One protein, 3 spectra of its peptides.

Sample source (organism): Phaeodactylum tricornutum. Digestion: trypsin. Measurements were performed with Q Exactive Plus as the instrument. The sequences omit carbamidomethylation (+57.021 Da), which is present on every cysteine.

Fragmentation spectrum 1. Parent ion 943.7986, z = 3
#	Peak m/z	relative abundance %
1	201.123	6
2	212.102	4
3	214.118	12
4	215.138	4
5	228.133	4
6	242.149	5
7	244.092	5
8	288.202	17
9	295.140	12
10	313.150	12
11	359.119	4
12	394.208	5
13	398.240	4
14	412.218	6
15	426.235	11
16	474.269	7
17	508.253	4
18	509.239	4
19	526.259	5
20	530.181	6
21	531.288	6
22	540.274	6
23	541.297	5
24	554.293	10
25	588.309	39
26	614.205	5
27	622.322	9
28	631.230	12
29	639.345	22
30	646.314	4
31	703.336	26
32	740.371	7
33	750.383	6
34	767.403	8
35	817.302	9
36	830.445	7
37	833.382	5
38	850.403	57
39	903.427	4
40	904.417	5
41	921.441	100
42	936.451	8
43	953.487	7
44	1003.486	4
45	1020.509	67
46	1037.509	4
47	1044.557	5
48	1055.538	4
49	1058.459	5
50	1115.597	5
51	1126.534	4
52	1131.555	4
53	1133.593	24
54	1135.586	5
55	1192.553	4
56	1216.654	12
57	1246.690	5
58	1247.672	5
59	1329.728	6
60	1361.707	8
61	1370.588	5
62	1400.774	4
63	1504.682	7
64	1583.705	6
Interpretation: VNPTNIQWTGNNEDLLVAFDNGEIR
Confidence in the match: 0.99
Next best: n/a
Fragment annotation: 212.102 int. NP; 214.118 b2; 228.133 int. NI; 242.149 int. IQ; 244.092 int. NE; 288.202 y2; 295.140 int. NPT-18; 313.150 int. NPT; 359.119 int. NED; 394.208 b4-18; 412.218 b4; 426.235 int. PTNI; 474.269 y4; 508.253 b5-18; 509.239 b5-17; 526.259 b5; 554.293 int. PTNIQ; 588.309 y5; 622.322 b6-17; 639.345 b6; 703.336 y6; 740.371 int. PTNIQW; 750.383 b7-17; 767.403 b7; 833.382 y7-17; 850.403 y7; 903.427 y8-18; 904.417 y8-17; 921.441 y8; 936.451 b8-17; 953.487 b8; 1003.486 y9-17; 1020.509 y9; 1037.509 b9-17; 1133.593 y10; 1361.707 y12; 1583.705 b14
Further peaks fit a co-eluting peptide: TTLTAAITATLALDGGAQAK (2+), giving 531.288 y6; 646.314 y7; 1115.597 y12; 1216.654 y13; 1329.728 y14; 1400.774 y15

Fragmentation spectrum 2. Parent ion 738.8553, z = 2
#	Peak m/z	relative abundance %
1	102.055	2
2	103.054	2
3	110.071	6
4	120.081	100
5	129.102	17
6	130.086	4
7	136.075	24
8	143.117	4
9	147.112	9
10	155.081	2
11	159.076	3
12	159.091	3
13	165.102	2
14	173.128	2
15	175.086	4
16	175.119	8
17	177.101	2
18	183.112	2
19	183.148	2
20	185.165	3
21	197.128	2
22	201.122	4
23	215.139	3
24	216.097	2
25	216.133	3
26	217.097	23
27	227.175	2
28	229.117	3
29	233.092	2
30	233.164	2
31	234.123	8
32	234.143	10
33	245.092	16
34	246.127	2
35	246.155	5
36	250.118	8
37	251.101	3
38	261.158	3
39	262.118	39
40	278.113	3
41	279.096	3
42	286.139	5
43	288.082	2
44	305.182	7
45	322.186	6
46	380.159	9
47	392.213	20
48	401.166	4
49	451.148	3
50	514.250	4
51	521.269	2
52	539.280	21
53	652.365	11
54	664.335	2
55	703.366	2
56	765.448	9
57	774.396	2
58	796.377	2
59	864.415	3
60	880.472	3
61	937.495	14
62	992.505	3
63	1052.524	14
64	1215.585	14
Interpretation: FNYDGDLLFSASK
Confidence in the match: 0.99
Next best: n/a
Fragment annotation: 120.081 Imm-F; 129.102 y1-18; 130.086 y1-17; 136.075 Imm-Y; 147.112 y1; 159.076 int. SA; 201.122 int. DL-28; 216.133 y2-18; 227.175 int. LL; 229.117 int. DL; 233.164 int. LF-28; 234.123 a2; 234.143 y2; 245.092 b2-17; 250.118 int. NY-28; 251.101 int. YD-28; 261.158 int. LF; 262.118 b2; 278.113 int. NY; 279.096 int. YD; 286.139 int. GDL; 288.082 int. DGD; 305.182 y3; 392.213 y4; 401.166 int. DGDL; 451.148 int. YDGD; 521.269 y5-18; 539.280 y5; 652.365 y6; 765.448 y7; 880.472 y8; 937.495 y9; 1052.524 y10; 1215.585 y11

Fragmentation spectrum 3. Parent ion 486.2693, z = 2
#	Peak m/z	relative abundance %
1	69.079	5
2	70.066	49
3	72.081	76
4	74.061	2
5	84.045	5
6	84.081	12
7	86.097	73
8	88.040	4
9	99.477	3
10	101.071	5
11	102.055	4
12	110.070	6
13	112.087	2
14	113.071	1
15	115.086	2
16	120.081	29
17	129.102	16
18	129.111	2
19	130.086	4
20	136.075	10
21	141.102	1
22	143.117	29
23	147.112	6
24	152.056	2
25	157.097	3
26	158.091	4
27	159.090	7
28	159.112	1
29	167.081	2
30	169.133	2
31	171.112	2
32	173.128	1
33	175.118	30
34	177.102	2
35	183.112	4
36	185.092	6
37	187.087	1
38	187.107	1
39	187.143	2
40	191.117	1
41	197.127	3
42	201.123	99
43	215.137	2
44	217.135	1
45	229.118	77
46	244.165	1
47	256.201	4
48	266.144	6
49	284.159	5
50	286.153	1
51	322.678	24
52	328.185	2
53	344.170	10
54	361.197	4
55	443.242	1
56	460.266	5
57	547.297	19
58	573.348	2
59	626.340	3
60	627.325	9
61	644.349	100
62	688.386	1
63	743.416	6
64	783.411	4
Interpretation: DLVPSVWR
Confidence in the match: 0.99
Next best: n/a
Fragment annotation: 70.066 Imm-P; 72.081 Imm-V; 86.097 Imm-L/I; 88.040 a1; 112.087 Imm-R-17; 157.097 int. PS-28; 158.091 y1-17; 159.090 Imm-W; 159.112 int. SV-28; 167.081 int. PS-18; 169.133 int. VP-28; 175.118 y1; 185.092 int. PS; 187.107 int. SV; 197.127 int. VP; 201.123 a2; 229.118 b2; 284.159 int. VPS; 286.153 int. VW; 322.678 y5^2; 328.185 b3; 344.170 y2-17; 361.197 y2; 443.242 y3-17; 460.266 y3; 547.297 y4; 626.340 y5-18; 627.325 y5-17; 644.349 y5; 743.416 y6

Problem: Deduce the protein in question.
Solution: Serine-threonine kinase receptor-associated protein (PTTT1_LOCUS19441, A0A8J9SUN8).

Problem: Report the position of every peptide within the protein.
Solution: FNYDGDLLFSASK (17-29), DLVPSVWR (30-37), VNPTNIQWTGNNEDLLVAFDNGEIR (150-174).

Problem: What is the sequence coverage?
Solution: The peptides cover 46 of the 293 residues, i.e. 16%.